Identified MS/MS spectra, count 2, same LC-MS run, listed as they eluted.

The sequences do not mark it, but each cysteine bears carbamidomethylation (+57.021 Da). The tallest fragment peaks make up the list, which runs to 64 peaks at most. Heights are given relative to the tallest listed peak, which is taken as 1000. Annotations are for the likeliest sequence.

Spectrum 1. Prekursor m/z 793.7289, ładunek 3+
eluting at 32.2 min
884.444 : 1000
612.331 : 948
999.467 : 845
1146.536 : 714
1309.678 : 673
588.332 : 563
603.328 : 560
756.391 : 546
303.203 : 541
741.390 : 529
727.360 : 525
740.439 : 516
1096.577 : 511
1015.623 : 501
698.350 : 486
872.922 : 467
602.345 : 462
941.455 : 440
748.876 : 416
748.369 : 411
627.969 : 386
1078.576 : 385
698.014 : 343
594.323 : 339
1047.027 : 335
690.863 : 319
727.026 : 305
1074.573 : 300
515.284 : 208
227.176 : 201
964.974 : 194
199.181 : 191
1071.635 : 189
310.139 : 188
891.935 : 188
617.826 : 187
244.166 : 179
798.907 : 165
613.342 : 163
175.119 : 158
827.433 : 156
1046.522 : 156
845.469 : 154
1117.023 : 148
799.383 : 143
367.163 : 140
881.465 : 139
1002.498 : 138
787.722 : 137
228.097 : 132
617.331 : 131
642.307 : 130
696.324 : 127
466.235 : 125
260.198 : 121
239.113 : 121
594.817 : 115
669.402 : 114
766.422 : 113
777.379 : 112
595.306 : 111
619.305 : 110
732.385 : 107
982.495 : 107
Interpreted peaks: 303.203 y3 +GVK, 515.284 y5 +PD, 612.331 y6 +P, 756.391 y8 +GS, 827.433 y9 +A, 884.444 y10 +G, 999.467 y11 +N[Deamidated], 1146.536 y12 +F, 642.307 y13^2+ +H, 799.383 y16^2+ +VNT, 872.922 y17^2+ +F, 941.455 y18^2+ +H, 1046.522 y20^2+ +PL, 698.014 y20^3+, 727.026 y21^3+ +S, 1096.577 b10, 617.331 b11^2+ +H, 690.863 b12^2+ +F, 748.369 b13^2+ +N[Deamidated], 1117.023 b22^2+, 594.323 y6-H2O, 595.306 y6-NH3, 1078.576 b10-H2O, 787.722 precursor-H2O^3+, 239.113 int TH, 310.139 int PPD, 367.163 int PPDG, 698.350 y20^3+ M+1, 727.360 y21^3+ M+1, 748.876 b13^2+ M+1, 1047.027 y20^2+ M+1
Assignment: LSSPLHFVNTHFN[Deamidated]GAGSPPDGVK
ID confidence: 99%
Modifications: deamidation on N13 | Species: Homo sapiens | Order not shown by the fragments: L1-S2, P4-L5, V8-T10, G16-S17, P19-D20, G21-V22

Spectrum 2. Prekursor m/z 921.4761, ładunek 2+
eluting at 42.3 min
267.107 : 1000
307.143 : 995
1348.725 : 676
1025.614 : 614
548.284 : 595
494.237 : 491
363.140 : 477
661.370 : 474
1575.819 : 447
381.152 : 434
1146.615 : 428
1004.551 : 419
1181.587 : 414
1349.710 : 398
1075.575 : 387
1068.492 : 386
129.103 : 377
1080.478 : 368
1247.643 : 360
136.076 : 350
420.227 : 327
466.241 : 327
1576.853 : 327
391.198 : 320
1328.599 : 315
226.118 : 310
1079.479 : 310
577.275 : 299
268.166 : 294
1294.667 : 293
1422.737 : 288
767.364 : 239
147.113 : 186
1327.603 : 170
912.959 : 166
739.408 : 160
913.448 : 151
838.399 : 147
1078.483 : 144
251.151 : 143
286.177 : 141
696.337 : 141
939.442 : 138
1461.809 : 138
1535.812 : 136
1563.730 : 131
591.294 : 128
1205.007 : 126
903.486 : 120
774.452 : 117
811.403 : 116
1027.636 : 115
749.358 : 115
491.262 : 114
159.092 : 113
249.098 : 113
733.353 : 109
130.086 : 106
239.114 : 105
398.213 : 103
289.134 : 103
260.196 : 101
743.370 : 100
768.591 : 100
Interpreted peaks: 147.113 y1 +K, 307.143 y2 +C, 420.227 y3 +I, 491.262 y4 +A, 548.284 y5 +G, 661.370 y6 +I, 774.452 y7 +I, 903.486 y8 +E, 1004.551 y9 +T, 1075.575 y10 +A, 1146.615 y11 +A, 1247.643 y12 +T, 1348.725 y13 +T, 1461.809 y14 +I, 1575.819 y15 +N, 267.107 b2 +HE, 381.152 b3 +N, 494.237 b4 +I, 696.337 b6 +TT, 767.364 b7 +A, 838.399 b8 +A, 939.442 b9 +T, 1068.492 b10 +E, 1181.587 b11 +I, 591.294 b11^2+, 1294.667 b12 +I, 1422.737 b14 +GA, 1535.812 b15 +I, 129.103 y1-H2O, 130.086 y1-NH3, 289.134 y2-H2O, 249.098 b2-H2O, 363.140 b3-H2O, 577.275 b5-H2O, 749.358 b7-H2O, 239.114 a2, 466.241 a4, 912.959 precursor-NH3^2+
Assignment: HENITTAATEIIGAICK
ID confidence: 99%
Modifications: only the fixed ones | Species: Homo sapiens | Order not shown by the fragments: H1-E2

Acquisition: This one is from Homo sapiens. Sample conditions: run type: fraction series; strain: MHCC97H; material: cells; health: hepatocellular carcinoma; method: Q Exactive, data-dependent LC-MS/MS; fraction: fraction 13. Fragmentation | HCD.